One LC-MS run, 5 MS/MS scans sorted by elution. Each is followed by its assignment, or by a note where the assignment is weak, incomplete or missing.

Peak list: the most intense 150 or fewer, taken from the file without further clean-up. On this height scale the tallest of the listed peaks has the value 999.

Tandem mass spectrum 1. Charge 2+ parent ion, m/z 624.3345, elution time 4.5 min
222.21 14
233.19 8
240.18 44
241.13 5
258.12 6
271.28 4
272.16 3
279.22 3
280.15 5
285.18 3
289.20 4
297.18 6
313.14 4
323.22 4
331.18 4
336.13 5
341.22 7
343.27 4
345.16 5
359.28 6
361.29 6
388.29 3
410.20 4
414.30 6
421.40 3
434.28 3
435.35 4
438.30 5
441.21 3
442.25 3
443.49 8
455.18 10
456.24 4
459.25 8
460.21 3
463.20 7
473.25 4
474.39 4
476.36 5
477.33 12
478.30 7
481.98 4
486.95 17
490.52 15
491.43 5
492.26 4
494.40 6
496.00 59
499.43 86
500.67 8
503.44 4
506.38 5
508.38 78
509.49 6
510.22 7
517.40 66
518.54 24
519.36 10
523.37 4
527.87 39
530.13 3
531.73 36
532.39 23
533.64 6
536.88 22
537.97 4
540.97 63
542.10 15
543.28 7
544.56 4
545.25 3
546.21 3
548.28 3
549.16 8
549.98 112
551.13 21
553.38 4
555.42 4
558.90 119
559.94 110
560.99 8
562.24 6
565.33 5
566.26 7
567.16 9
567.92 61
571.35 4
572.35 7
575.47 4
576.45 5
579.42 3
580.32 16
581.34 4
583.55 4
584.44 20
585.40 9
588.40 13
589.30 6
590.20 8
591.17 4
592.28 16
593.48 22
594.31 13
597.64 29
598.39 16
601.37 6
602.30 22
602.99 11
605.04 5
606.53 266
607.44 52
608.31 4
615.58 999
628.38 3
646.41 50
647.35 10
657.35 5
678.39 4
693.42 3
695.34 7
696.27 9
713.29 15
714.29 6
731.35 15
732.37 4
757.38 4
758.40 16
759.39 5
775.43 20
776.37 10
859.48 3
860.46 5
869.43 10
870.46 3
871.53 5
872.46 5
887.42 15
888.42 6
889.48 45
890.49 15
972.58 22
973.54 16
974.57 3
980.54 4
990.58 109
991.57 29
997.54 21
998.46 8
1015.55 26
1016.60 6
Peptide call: EKTNEERKTL (0.99)
Mods: none
Elemental formula: C51H90N16O20
Residues whose order the peaks leave open: E1-K2, R7-K8
Ions assigned:
517.40,y4
646.41,y5
775.43,y6
889.48,y7
990.58,y8
496.00,y8++
602.30,b5
1015.55,b8
558.90,b9++
972.58,y8-H2O
240.18,b2-H2O
584.44,b5-H2O
997.54,b8-H2O
549.98,b9-H2O++
499.43,y4-H2O or b8-H2O++
615.58,parent-H2O++
518.54,y4 isotope
585.40,b5-H2O isotope
647.35,y5 isotope
776.37,y6 isotope
890.49,y7 isotope
973.54,y8-H2O isotope
991.57,y8 isotope
998.46,b8-H2O isotope
1016.60,b8 isotope

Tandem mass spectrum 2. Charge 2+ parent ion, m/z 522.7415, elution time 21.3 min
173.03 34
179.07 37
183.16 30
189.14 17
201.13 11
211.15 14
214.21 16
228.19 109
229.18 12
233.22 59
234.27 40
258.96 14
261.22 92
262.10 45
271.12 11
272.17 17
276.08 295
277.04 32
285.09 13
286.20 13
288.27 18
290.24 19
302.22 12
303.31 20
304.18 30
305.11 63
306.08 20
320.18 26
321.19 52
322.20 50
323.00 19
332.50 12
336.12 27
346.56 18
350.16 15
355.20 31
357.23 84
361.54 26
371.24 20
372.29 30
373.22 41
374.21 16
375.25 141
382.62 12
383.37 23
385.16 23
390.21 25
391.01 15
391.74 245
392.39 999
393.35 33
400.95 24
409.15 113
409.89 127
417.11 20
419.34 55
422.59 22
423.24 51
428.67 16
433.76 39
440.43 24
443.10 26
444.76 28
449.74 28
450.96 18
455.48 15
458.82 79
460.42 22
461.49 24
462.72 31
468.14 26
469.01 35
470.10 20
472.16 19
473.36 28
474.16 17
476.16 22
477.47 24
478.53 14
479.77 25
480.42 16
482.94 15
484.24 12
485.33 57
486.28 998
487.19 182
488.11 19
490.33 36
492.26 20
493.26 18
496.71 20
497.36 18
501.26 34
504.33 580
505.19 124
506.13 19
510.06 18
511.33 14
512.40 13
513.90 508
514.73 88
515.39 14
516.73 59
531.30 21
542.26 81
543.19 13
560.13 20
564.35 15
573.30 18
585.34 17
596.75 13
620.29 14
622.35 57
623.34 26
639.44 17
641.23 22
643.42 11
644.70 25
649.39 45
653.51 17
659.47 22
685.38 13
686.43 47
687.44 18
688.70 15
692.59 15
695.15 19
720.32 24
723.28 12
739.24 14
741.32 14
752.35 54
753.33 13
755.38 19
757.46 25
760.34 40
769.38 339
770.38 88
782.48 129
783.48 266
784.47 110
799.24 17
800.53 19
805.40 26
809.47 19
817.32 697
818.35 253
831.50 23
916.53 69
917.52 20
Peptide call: KVPC[+57.0215]HFPC[+57.0215] (0.99)
Mods: carbamidomethylation on C4 and carbamidomethylation on C8
Elemental formula: C46H69N13O11S2
Residues whose order the peaks leave open: K1-V2
Ions assigned:
179.07,y1
276.08,y2
423.24,y3
720.32,y5
817.32,y6
409.15,y6++
228.19,b2
485.33,b4
622.35,b5
769.38,b6
542.26,y4-H2O
752.35,b6-NH3
513.90,parent-H2O++
543.19,y4-H2O isotope
623.34,b5 isotope
753.33,b6-NH3 isotope
770.38,b6 isotope
818.35,y6 isotope

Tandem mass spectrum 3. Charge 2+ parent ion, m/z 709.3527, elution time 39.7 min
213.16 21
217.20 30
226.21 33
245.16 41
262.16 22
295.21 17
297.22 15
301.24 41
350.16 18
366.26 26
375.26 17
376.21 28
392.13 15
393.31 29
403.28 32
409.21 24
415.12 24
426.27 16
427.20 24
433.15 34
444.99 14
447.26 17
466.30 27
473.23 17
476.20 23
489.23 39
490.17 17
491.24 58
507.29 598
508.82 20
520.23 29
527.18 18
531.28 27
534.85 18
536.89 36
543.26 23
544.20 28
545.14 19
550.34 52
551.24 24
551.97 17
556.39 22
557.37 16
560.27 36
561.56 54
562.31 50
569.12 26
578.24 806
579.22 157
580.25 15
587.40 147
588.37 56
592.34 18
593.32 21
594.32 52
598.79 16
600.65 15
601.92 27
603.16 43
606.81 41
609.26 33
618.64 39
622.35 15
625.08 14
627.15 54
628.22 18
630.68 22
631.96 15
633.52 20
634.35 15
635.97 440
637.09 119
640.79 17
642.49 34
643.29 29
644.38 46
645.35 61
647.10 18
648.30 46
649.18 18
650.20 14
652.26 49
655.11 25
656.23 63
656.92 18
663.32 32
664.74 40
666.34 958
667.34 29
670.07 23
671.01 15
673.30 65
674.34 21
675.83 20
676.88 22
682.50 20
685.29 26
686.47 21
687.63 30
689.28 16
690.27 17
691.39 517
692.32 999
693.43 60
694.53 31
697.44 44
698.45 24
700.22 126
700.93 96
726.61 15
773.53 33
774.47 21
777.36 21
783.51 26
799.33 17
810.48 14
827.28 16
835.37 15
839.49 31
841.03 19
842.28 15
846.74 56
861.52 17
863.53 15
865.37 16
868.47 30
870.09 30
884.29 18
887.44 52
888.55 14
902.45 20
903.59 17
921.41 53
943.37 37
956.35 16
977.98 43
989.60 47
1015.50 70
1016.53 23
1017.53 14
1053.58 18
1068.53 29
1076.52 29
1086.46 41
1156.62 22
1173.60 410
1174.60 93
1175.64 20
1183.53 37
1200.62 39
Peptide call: FPPSSEELQANKA (0.99)
Mods: none
Elemental formula: C62H96N16O22
Residues whose order the peaks leave open: K12-A13
Ions assigned:
403.28,y4
531.28,y5
644.38,y6
773.53,y7
902.45,y8
989.60,y9
1076.52,y10
1173.60,y11
587.40,y11++
635.97,y12++
245.16,b2
645.35,b6
887.44,b8
1015.50,b9
1086.46,b10
1200.62,b11
1156.62,y11-NH3
1068.53,b10-H2O
1183.53,b11-NH3
217.20,a2
700.22,parent-H2O++
888.55,b8 isotope
1016.53,b9 isotope
1174.60,y11 isotope

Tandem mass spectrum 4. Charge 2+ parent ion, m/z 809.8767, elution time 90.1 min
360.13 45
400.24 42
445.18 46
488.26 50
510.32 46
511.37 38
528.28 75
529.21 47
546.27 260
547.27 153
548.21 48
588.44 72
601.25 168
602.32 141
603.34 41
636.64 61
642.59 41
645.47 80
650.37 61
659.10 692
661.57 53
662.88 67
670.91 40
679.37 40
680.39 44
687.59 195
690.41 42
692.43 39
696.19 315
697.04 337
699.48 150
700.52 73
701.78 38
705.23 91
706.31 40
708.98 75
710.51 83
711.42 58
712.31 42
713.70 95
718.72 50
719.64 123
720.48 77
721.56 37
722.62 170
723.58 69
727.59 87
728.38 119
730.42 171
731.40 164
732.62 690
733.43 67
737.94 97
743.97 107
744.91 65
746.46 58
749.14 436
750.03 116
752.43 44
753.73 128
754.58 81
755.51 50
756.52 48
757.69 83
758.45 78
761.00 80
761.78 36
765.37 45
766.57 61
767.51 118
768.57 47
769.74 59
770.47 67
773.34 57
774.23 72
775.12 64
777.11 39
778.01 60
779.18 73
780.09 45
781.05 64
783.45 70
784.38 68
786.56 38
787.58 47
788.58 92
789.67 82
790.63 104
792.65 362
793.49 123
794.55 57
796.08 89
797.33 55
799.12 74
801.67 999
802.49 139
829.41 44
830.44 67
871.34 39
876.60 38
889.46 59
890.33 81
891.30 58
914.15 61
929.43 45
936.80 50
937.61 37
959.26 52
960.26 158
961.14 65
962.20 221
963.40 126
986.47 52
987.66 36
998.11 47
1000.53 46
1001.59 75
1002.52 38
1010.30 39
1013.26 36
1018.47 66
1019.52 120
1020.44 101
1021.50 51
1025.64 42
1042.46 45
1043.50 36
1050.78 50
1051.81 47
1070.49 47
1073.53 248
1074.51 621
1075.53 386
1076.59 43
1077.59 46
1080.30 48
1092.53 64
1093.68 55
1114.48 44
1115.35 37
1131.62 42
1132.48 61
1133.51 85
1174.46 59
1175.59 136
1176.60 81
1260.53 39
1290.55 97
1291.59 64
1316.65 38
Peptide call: N[+0.9840]LTDTPM[+15.9949]VEIQHGF (0.55)
Ions assigned:
360.13,y3
488.26,y4
601.25,y5
730.42,y6
829.41,y7
1073.53,y9
645.47,y11++
696.19,y12++
445.18,b4
546.27,b5
889.46,b8
1018.47,b9
1131.62,b10
727.59,b13++
773.34,b7-NH3
1000.53,b9-H2O
1114.48,b10-NH3
1115.35,b10-NH3 isotope

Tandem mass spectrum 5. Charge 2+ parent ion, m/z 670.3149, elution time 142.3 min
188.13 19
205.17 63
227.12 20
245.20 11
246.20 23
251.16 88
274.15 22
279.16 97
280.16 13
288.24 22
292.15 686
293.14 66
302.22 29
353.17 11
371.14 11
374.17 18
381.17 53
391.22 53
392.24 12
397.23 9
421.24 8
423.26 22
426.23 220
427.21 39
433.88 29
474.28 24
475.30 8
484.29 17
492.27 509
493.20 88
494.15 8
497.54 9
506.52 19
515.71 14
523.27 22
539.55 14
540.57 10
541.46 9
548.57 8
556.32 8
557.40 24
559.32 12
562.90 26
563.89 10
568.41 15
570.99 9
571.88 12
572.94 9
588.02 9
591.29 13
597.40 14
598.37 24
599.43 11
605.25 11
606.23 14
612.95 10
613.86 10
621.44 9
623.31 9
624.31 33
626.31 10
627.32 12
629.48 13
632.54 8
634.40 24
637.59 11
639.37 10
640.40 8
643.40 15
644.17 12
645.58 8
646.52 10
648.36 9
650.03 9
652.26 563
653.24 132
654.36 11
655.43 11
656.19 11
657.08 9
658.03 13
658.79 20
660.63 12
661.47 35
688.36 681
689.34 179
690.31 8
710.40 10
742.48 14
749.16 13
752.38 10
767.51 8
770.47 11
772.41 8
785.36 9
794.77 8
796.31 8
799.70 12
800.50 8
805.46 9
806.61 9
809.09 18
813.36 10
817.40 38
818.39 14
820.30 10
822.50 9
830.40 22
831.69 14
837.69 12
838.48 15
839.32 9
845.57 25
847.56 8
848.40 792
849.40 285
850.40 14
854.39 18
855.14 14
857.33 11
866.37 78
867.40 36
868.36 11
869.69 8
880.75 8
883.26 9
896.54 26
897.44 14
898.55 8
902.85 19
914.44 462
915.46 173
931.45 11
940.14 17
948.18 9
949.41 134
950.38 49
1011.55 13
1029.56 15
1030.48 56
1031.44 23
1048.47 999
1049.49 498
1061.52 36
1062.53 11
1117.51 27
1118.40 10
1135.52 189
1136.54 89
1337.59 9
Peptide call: DYFPEPVTVSW (0.99)
Mods: none
Elemental formula: C65H86N12O19
Residues whose order the peaks leave open: D1-Y2, P6-V7
Ions assigned:
205.17,y1
292.15,y2
391.22,y3
492.27,y4
688.36,y6
817.40,y7
914.44,y8
1061.52,y9
279.16,b2
426.23,b3
523.27,b4
652.26,b5
848.40,b7
949.41,b8
1048.47,b9
1135.52,b10
274.15,y2-H2O
474.28,y4-H2O
896.54,y8-H2O
634.40,b5-H2O
830.40,b7-H2O
1030.48,b9-H2O
1117.51,b10-H2O
251.16,a2
624.31,a5
661.47,parent-H2O++
392.24,y3 isotope
427.21,b3 isotope
475.30,y4-H2O isotope
493.20,y4 isotope
653.24,b5 isotope
689.34,y6 isotope
818.39,y7 isotope
849.40,b7 isotope
897.44,y8-H2O isotope
915.46,y8 isotope
950.38,b8 isotope
1031.44,b9-H2O isotope
1049.49,b9 isotope
1062.53,y9 isotope
1118.40,b10-H2O isotope
1136.54,b10 isotope

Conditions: Taxonomy: Homo sapiens. The sample: method: Orbitrap Fusion Lumos, chymotrypsin digest, CID. The protein sample was treated with chymotrypsin for digestion. How were the ions fragmented? By CID. Fragment tolerance: 0.5 m/z.